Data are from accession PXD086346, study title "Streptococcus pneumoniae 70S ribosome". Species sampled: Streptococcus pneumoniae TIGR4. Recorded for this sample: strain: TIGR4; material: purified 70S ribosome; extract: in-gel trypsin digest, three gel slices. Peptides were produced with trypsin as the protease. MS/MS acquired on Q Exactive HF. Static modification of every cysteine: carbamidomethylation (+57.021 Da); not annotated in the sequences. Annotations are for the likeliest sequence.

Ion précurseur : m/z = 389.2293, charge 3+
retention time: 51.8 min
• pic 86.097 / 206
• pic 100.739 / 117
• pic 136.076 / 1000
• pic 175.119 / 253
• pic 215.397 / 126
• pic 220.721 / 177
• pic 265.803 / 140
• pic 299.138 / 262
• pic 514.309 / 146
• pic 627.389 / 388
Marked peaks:
- immonium Y, 136.08
- y5, 627.39
- y1, 175.12
- immonium L/I, 86.10
- y4, 514.31
Proposed sequence: VYYLLNKPR
Probability correct: 0.90
Modified residues: none
Formula: C56H88N14O13
Mass error: +0.5 ppm
Protein: Pseudouridine synthase (rluB, A0A0H2URG9)
Location: 60-68
Order not fixed by the main ion series: V1-L4, N6-P8